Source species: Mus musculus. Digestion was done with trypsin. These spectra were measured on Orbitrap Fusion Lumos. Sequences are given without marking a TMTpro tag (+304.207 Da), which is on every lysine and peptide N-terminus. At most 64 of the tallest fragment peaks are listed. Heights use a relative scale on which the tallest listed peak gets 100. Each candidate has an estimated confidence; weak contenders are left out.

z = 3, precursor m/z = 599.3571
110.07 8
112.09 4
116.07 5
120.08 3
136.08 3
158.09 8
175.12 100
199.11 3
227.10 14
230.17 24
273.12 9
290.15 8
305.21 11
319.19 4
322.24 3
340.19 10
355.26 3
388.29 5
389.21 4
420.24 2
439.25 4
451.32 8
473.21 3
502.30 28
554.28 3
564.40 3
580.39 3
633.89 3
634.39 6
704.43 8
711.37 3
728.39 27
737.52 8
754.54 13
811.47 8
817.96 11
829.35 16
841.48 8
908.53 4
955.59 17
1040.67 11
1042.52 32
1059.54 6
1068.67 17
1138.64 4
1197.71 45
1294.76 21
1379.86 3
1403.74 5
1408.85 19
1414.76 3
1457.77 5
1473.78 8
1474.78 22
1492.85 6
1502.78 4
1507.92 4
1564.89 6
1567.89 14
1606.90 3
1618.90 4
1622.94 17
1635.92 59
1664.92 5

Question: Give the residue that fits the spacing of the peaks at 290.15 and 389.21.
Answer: gap=99.06; residue=valine (V); residue mass=99.07

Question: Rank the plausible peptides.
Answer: KW(+31.99)LPELVDR (0.90)

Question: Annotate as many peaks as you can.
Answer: R-NH3 immonium at 112.09, y1-NH3 at 158.09, y1 at 175.12, internal PE-CO at 199.11, internal PE at 227.10, y2-NH3 at 273.12, y2 at 290.15, tag ion at 305.21, internal LPE at 340.19, y3 at 389.21, internal PELV at 439.25, y4 at 502.30, internal PELVD at 554.28, b6^2 at 704.43, y6-NH3 at 711.37, y6 at 728.39, b1 at 737.52, y7 at 841.48, b2 at 955.59, a3 at 1040.67, y8-NH3 at 1042.52, y8 at 1059.54, b3 at 1068.67, b5 at 1294.76

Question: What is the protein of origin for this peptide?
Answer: Methylmalonate-semialdehyde/malonate-semialdehyde dehydrogenase [acylating], mitochondrial (Aldh6a1, Q9EQ20), residues 331 to 339.

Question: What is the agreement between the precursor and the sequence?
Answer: Calc. m/z 599.3569, error +0.3 ppm.

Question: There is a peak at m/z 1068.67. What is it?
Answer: m/z 1068.67 is identified as b3, representing the first 3 residues (KWL), charge 1+.

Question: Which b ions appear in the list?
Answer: b1, b2, b3, b5 and b6.